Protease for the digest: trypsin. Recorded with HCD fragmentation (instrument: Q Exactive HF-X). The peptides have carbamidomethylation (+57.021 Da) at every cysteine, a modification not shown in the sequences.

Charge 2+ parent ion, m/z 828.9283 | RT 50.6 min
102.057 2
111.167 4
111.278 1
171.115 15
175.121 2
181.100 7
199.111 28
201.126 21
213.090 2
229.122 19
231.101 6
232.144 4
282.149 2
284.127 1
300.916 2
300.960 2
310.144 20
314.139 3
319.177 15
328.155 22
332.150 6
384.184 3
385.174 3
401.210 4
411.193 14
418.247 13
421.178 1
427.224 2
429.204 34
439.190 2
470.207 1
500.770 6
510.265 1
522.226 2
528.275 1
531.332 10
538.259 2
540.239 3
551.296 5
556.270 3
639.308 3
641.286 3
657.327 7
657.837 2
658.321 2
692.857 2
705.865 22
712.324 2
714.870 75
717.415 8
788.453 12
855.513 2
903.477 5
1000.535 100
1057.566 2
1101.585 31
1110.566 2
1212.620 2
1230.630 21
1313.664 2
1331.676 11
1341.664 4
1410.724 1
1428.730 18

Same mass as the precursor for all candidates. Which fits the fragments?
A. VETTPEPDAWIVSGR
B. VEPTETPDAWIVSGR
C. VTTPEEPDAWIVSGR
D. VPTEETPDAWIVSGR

Pick B, VEPTETPDAWIVSGR. How many b and y ions match? 14 for A, 19 for B, 12 for C and 15 for D.

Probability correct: 99%
Peak annotations: immonium E (102.057); internal PT-CO (171.115); y(1) (175.121); internal PT-H2O (181.100); internal PT (199.111); a(2) (201.126); internal PD (213.090); b(2) (229.122); internal TE (231.101); y(2) (232.144); internal PDA (284.127); internal EPT-H2O (310.144); internal TPD (314.139); y(3) (319.177); internal EPT (328.155); internal TET (332.150); y(4) (418.247); b(4) (427.224); internal PTET (429.204); internal PDAW (470.207); y(9) 2+ (500.770); a(5) (528.275); y(5) (531.332); b(5)-H2O (538.259); y(10) 2+ (551.296); b(5) (556.270); b(6)-H2O (639.308); internal PTETPD (641.286); y(13)-H2O 2+ (705.865); y(13) 2+ (714.870); y(6) (717.415); y(7) (788.453); y(8) (903.477); y(9) (1000.535); y(10) (1101.585); y(11)-H2O (1212.620); y(11) (1230.630); y(12)-H2O (1313.664); y(12) (1331.676); y(13)-H2O (1410.724); y(13) (1428.730)